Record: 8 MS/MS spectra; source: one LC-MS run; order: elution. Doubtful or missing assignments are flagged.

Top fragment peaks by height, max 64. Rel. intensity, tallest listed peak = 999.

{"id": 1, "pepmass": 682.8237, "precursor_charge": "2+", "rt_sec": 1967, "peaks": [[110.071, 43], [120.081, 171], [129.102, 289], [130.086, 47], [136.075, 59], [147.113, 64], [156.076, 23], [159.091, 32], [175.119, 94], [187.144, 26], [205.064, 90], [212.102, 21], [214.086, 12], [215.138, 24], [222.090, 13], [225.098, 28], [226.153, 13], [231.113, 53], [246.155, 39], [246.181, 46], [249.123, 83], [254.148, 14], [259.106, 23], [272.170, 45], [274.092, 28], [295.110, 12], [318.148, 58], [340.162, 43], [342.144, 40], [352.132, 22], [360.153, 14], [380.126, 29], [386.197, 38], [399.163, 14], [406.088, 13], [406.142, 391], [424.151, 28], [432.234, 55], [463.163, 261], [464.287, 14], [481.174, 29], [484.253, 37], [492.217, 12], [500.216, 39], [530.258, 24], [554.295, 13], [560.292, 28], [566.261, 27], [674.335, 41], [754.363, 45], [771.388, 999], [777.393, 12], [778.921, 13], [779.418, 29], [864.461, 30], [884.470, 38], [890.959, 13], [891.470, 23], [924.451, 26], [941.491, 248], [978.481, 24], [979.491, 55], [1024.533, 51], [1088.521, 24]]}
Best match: EFM[Oxidation]GLPNQWAR (0.99)
Labelled peaks: 120.081 [imm. F], 159.091 [imm. W], 175.119 [y1], 205.064 [M[Oxidation]G internal], 212.102 [PN internal], 246.155 [y2], 249.123 [a2], 259.106 [b2-H2O], 295.110 [FM[Oxidation] internal], 318.148 [M[Oxidation]GL internal], 340.162 [PNQ internal], 352.132 [FM[Oxidation]G internal], 360.153 [b3-CH4SO], 386.197 [y6^2+], 406.142 [b3-H2O], 424.151 [b3], 432.234 [y3], 463.163 [b4-H2O], 481.174 [b4], 530.258 [b5-CH4SO], 560.292 [y4], 674.335 [y5], 754.363 [y6-NH3], 771.388 [y6], 884.470 [y7], 941.491 [y8], 1024.533 [y9-CH4SO], 1088.521 [y9]

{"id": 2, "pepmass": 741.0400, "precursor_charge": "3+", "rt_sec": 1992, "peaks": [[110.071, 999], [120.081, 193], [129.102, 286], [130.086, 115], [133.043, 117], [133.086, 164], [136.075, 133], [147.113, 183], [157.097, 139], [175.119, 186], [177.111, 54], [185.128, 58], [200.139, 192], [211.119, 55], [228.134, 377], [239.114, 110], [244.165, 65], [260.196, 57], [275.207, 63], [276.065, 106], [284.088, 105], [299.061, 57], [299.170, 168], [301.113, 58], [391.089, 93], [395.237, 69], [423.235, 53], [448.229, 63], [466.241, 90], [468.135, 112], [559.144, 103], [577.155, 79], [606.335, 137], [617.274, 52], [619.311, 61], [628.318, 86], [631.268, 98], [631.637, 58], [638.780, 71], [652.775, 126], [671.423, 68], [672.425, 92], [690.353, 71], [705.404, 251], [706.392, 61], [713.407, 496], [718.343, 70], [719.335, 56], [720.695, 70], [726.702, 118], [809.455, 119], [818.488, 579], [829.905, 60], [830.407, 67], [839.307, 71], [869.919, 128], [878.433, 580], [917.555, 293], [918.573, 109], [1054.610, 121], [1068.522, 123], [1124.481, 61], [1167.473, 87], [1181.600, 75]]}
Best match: [Carbamyl]-LATHPSC[Carbamidomethyl]NNEHVIVFNGIR (0.99)
Labelled peaks: 110.071 [imm. H], 120.081 [imm. F], 129.102 [a1], 133.043 [imm. C(cam)], 157.097 [b1], 175.119 [y1], 200.139 [a2], 211.119 [TH-CO internal], 228.134 [b2], 239.114 [TH internal], 448.229 [b4-H2O], 466.241 [b4], 606.335 [y5], 652.775 [b11^2+], 705.404 [y6], 818.488 [y7], 829.905 [y14^2+], 830.407 [y14^2+ isotope], 869.919 [y15-NH3^2+], 878.433 [y15^2+], 917.555 [y8], 1054.610 [y9], 1167.473 [b10]

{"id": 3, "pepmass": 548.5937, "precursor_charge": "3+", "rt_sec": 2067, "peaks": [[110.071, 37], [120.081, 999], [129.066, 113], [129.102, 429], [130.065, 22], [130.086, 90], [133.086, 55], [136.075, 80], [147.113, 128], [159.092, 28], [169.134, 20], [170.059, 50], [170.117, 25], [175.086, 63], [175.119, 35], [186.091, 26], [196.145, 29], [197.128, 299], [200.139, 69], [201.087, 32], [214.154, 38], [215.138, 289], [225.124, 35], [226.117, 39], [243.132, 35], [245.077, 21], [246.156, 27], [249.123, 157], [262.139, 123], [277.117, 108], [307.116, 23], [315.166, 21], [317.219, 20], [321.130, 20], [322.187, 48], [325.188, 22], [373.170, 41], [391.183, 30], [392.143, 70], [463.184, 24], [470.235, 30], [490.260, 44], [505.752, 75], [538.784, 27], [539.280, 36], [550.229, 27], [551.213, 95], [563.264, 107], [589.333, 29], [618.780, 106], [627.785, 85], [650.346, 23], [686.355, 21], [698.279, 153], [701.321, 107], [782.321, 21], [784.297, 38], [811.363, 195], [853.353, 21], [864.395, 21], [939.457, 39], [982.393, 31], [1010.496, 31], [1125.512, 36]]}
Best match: EIFEDAKLFC[Carbamidomethyl]EDK (0.99)
Labelled peaks: 120.081 [imm. F], 129.102 [y1-H2O], 130.086 [y1-NH3], 147.113 [y1], 200.139 [AK internal], 215.138 [a2], 225.124 [b2-H2O], 243.132 [b2], 245.077 [ED internal], 249.123 [FE-CO internal], 262.139 [y2], 277.117 [FE internal], 315.166 [DAK internal], 373.170 [y3-H2O], 391.183 [y3], 392.143 [FED internal], 463.184 [FEDA internal], 470.235 [y7^2+], 505.752 [y8^2+], 550.229 [LFC[Carbamidomethyl]E internal], 551.213 [y4], 563.264 [y9^2+], 618.780 [b10-NH3^2+], 627.785 [y10^2+], 698.279 [y5], 701.321 [y11^2+], 811.363 [y6], 939.457 [y7], 1010.496 [y8], 1125.512 [y9]

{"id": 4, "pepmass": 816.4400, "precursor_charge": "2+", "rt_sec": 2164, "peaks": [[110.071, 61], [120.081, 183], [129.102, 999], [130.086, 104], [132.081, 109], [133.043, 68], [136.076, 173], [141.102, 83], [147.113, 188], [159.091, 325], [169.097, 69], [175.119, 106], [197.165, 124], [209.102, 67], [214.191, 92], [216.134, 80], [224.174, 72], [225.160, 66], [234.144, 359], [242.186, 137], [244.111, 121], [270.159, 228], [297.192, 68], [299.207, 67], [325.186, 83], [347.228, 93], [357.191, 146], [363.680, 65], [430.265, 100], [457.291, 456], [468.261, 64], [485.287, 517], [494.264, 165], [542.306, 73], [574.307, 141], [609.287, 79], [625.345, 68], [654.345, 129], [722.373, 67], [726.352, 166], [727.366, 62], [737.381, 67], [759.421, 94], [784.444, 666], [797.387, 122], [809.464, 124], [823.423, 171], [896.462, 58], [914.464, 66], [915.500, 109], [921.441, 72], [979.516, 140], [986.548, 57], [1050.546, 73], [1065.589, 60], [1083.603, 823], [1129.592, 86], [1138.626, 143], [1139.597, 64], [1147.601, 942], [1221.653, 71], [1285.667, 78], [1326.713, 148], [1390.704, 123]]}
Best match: KLGWPAGVTLDM[Oxidation]ISK (0.90)
Labelled peaks: 129.102 [y1-H2O], 130.086 [y1-NH3], 141.102 [PA-CO internal], 147.113 [y1], 159.091 [imm. W], 169.097 [PA internal], 214.191 [a2], 216.134 [y2-H2O], 224.174 [b2-H2O], 225.160 [b2-NH3], 234.144 [y2], 242.186 [b2], 299.207 [b3], 325.186 [PAGV internal], 347.228 [y3], 357.191 [LGW internal], 430.265 [y4-CH4SO], 457.291 [a4], 468.261 [b4-NH3], 485.287 [b4], 494.264 [y4], 542.306 [y11-CH4SO^2+], 574.307 [y11^2+], 609.287 [y5], 722.373 [y6], 759.421 [y7-CH4SO], 784.444 [precursor-CH4SO^2+], 809.464 [b8], 823.423 [y7], 979.516 [y9], 986.548 [y10-CH4SO], 1050.546 [y10], 1083.603 [y11-CH4SO], 1129.592 [y11-H2O], 1138.626 [b11], 1147.601 [y11], 1285.667 [b12], 1390.704 [y13]

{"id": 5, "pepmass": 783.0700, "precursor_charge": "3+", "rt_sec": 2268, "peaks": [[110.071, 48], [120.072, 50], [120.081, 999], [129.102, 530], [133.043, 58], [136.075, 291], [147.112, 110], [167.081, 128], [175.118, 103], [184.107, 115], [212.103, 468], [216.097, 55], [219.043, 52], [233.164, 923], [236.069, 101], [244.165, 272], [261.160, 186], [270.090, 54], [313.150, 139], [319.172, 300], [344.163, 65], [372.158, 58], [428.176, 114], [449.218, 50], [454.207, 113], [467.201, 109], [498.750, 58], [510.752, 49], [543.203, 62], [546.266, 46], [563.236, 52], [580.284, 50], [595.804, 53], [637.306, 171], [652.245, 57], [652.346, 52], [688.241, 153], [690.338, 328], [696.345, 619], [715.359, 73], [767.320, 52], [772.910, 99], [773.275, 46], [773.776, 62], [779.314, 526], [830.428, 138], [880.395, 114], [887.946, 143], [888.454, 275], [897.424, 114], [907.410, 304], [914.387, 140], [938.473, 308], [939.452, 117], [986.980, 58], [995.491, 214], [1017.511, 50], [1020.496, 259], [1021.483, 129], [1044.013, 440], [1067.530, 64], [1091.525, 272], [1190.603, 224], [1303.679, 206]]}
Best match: FIPNTDDQIIVALKSEEDSGR (0.90)
Labelled peaks: 120.081 [imm. F], 175.118 [y1], 184.107 [PN-CO internal], 212.103 [PN internal], 216.097 [NT internal], 233.164 [a2], 261.160 [b2], 313.150 [PNT internal], 319.172 [y3], 428.176 [PNTD internal], 454.207 [y8^2+], 510.752 [y9^2+], 543.203 [PNTDD internal], 546.266 [y10^2+], 563.236 [y5], 595.804 [y11^2+], 652.346 [y12^2+], 696.345 [y19^3+], 772.910 [y14^2+], 779.314 [y7], 830.428 [y15^2+], 887.946 [y16^2+], 888.454 [y16^2+ isotope], 907.410 [y8], 914.387 [b8-NH3], 938.473 [y17^2+], 986.980 [y18-NH3^2+], 995.491 [y18^2+], 1020.496 [y9], 1044.013 [y19^2+], 1091.525 [y10], 1190.603 [y11], 1303.679 [y12]

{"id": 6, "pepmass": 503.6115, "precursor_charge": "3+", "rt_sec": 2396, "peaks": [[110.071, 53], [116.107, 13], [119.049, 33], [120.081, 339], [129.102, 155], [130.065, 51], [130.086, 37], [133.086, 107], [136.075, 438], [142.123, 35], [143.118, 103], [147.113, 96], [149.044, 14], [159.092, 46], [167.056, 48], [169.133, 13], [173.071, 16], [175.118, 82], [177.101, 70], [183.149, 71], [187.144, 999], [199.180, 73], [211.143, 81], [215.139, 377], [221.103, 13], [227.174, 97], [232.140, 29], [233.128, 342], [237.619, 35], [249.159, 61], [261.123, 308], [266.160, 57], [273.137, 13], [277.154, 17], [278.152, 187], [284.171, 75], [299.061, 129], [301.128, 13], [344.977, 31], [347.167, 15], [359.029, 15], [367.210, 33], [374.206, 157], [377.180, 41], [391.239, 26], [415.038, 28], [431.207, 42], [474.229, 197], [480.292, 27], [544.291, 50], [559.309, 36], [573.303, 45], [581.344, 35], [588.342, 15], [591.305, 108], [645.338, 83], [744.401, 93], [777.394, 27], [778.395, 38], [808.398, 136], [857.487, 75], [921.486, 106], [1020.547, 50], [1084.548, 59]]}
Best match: TLLPYLYTLM[Oxidation]HK (0.99)
Labelled peaks: 110.071 [imm. H], 129.102 [y1-H2O], 130.086 [y1-NH3], 136.075 [imm. Y], 147.113 [y1], 183.149 [LP-CO internal], 187.144 [a2], 199.180 [LL-CO internal], 211.143 [LP internal], 215.139 [b2], 227.174 [LL internal], 233.128 [PY-CO internal], 249.159 [YL-CO internal], 261.123 [PY internal], 266.160 [y2-H2O], 277.154 [YL internal], 284.171 [y2], 367.210 [y3-CH4SO], 374.206 [LPY internal], 431.207 [y3], 480.292 [y4-CH4SO], 544.291 [y4], 559.309 [y9-CH4SO^2+], 581.344 [y5-CH4SO], 588.342 [b5], 591.305 [y9^2+], 645.338 [y5], 744.401 [y6-CH4SO], 808.398 [y6], 857.487 [y7-CH4SO], 921.486 [y7], 1020.547 [y8-CH4SO], 1084.548 [y8]

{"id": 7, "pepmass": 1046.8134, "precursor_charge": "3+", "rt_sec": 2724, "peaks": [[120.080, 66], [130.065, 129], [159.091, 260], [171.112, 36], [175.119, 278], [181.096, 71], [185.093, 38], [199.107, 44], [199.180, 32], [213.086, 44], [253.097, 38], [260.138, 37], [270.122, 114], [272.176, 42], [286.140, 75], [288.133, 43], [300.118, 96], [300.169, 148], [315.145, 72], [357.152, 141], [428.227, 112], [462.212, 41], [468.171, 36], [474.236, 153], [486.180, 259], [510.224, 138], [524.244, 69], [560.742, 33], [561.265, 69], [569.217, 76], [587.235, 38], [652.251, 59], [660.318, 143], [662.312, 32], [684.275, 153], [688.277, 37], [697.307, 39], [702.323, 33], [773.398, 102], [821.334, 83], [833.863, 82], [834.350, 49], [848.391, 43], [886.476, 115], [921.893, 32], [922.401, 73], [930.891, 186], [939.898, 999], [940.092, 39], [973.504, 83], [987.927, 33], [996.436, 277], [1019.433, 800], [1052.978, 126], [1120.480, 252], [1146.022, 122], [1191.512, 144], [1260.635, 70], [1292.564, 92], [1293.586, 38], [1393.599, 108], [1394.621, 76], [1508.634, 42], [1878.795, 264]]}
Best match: WTSPTFQWLIPDSADTTATPTHC[Carbamidomethyl]AYDR (0.99)
Labelled peaks: 120.080 [imm. F], 159.091 [imm. W], 171.112 [PT-CO internal], 175.119 [y1], 181.096 [PT-H2O internal], 185.093 [SP internal], 199.107 [PT internal], 213.086 [PD internal], 260.138 [a2], 270.122 [b2-H2O], 272.176 [WL-CO internal], 286.140 [TSP internal], 288.133 [b2], 300.118 [PDS internal], 300.169 [WL internal], 315.145 [QW internal], 357.152 [b3-H2O], 428.227 [QWL internal], 462.212 [FQW internal], 474.236 [PTFQ internal], 486.180 [PDSAD internal], 510.224 [y8^2+], 524.244 [y4], 560.742 [y9^2+], 684.275 [y5], 697.307 [y12^2+], 702.323 [b6-H2O], 773.398 [PTFQWL internal], 821.334 [y6], 833.863 [y15^2+], 848.391 [b7], 930.891 [y17-H2O^2+], 939.898 [y17^2+], 987.927 [y18-NH3^2+], 996.436 [y18^2+], 1019.433 [y8], 1052.978 [y19^2+], 1120.480 [y9], 1146.022 [y20^2+], 1191.512 [y10], 1260.635 [b10], 1292.564 [y11], 1393.599 [y12], 1508.634 [y13], 1878.795 [y17]

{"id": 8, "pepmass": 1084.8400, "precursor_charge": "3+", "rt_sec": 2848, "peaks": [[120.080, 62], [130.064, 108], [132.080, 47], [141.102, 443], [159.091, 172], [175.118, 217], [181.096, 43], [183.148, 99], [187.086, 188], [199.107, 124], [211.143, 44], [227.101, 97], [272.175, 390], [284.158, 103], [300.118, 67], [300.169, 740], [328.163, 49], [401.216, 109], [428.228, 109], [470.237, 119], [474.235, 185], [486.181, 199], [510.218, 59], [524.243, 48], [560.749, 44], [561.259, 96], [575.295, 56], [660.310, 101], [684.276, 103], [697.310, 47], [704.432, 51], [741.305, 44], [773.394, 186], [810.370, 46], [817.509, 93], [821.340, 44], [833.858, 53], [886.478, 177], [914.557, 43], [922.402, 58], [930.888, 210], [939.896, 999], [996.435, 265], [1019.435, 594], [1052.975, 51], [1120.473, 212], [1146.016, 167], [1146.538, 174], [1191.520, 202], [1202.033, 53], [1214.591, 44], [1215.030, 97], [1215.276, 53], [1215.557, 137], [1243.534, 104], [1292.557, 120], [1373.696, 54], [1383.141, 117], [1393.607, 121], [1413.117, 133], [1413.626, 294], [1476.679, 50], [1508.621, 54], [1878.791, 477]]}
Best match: LWTSPTFQWLIPDSADTTATPTHC[Carbamidomethyl]AYDR selected as M+1 (0.80); or LWTSPTFQ[Deamidated]WLIPDSADTTATPTHC[Carbamidomethyl]AYDR (0.10)
Labelled peaks for the leading candidate: 120.080 [imm. F], 159.091 [imm. W], 175.118 [y1], 181.096 [PT-H2O internal], 183.148 [IP-CO internal], 199.107 [PT internal], 211.143 [IP internal], 272.175 [a2], 300.118 [PDS internal], 300.169 [b2], 401.216 [b3], 428.228 [QWL internal], 470.237 [b4-H2O], 474.235 [PTFQ internal], 486.181 [PDSAD internal], 510.218 [y8^2+], 524.243 [y4], 560.749 [y9^2+], 575.295 [FQWL internal], 660.310 [PTFQW internal], 684.276 [y5], 697.310 [y12^2+], 773.394 [PTFQWL internal], 821.340 [y6], 833.858 [y15^2+], 930.888 [y17-H2O^2+], 939.896 [y17^2+], 996.435 [y18^2+], 1019.435 [y8], 1052.975 [y19^2+], 1120.473 [y9], 1146.016 [y20^2+], 1191.520 [y10], 1292.557 [y11], 1393.607 [y12], 1476.679 [y26^2+], 1508.621 [y13], 1878.791 [y17]

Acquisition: The sample originates from Homo sapiens. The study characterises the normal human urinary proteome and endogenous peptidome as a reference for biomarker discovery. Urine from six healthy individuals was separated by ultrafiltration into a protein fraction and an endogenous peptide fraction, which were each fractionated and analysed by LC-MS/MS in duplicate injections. Recorded for this sample: material: urine; clinical group: healthy; extract: protein fraction (ultrafiltration retentate, digested); fraction: fraction 6; method: LC-MS/MS, Q Exactive. Acquired with HCD fragmentation.